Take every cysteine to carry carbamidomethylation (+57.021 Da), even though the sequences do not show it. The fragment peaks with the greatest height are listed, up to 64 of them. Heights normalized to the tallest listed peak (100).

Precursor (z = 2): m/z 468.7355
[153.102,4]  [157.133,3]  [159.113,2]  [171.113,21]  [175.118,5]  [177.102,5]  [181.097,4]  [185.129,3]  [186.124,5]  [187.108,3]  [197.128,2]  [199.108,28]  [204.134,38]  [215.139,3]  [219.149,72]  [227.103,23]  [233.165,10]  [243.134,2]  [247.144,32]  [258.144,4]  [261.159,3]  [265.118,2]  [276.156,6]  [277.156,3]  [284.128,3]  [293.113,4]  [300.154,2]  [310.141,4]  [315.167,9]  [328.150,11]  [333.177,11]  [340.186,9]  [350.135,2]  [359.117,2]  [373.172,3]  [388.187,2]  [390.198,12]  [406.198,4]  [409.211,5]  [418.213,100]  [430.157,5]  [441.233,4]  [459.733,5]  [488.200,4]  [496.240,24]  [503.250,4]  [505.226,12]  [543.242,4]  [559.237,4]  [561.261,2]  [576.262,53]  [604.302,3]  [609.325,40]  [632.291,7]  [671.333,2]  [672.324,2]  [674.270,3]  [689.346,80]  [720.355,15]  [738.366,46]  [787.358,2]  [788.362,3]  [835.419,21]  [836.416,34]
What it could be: {"TPELYEGK": "high, 99%"}
Modified residues: none
Formula: C42H65N9O15
Bonds covered: 6 of 7
Taxon: Aquifex aeolicus
Observed mass: 935.456 Da
Identified fragments: 204.134 is y2; 333.177 is y3; 496.240 is y4; 609.325 is y5; 738.366 is y6; 835.419 is y7; 418.213 is y7(2+); 199.108 is b2; 328.150 is b3; 441.233 is b4; 604.302 is b5; 186.124 is y2-H2O; 187.108 is y2-NH3; 315.167 is y3-H2O; 720.355 is y6-H2O; 409.211 is y7-H2O(2+); 181.097 is b2-H2O; 310.141 is b3-H2O; 171.113 is a2; 300.154 is a3; 459.733 is p-H2O(2+); 215.139 is int EL-CO; 227.103 is int PE; 243.134 is int EL; 265.118 is int YE-CO; 277.156 is int LY; 293.113 is int YE; 340.186 is int PEL; 350.135 is int YEG; 388.187 is int ELY-H2O; 406.198 is int ELY; 503.250 is int PELY; 632.291 is int PELYE
Further peaks fit a co-eluting peptide: VFIADNEK, 2+, precursor 468.25. Ions: 247.144 is b2; 276.156 is y2; 390.198 is y3; 505.226 is y4; 576.262 is y5; 689.346 is y6; 836.416 is y7

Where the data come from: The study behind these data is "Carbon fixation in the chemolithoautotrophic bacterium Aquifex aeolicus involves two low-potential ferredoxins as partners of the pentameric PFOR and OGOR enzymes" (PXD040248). Material from Aquifex aeolicus was analysed. Sample details: strain: VF5; material: cells; medium: SME mineral medium with thiosulfate under H2/CO2; time: late exponential phase; extract: total protein extract (5% SDS), S-Trap digestion. Peptides were generated by digestion with trypsin. Data were collected with HCD fragmentation on Q Exactive.